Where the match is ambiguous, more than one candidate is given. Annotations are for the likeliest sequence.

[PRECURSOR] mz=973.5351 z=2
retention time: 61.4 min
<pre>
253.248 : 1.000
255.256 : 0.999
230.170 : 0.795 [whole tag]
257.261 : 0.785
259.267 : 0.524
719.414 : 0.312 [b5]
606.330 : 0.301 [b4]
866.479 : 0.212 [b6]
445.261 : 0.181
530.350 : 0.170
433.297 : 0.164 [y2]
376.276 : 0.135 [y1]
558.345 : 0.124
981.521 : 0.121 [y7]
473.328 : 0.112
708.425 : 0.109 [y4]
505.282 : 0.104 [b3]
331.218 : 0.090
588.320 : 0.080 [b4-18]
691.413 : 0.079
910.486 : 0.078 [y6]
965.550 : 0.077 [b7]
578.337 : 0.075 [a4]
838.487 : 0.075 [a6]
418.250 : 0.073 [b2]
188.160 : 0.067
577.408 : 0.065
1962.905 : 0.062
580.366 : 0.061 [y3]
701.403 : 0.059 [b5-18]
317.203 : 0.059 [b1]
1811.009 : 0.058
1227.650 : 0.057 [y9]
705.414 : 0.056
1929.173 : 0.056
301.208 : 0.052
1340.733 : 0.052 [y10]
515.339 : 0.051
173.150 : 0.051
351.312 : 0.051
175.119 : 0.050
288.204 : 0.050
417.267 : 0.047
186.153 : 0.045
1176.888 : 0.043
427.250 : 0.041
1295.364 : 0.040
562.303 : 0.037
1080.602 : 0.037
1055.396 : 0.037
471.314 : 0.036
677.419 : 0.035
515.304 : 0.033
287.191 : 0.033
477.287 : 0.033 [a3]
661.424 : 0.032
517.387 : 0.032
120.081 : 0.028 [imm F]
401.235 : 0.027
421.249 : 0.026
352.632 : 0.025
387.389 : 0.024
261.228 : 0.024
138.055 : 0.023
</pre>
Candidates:
* [TMT6plex]-STSTLFVASDQFGK[TMT6plex] | 99%
Modifications: a TMT 6/10/11-plex tag on the N-terminus and a TMT 6/10/11-plex tag on K14 | Error: -0.3 ppm | Matched intensity: 36% | From protein: DUF3700 domain-containing protein (KIW84_041132, A0A9D4X958) | Species: Pisum sativum | Observed mass: 1945.056 Da

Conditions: This one is from Lathyrus oleraceus subsp. oleraceus. Sample conditions: material: seed protein isolate. Proteolysis: trypsin. Spectrometer: Q Exactive.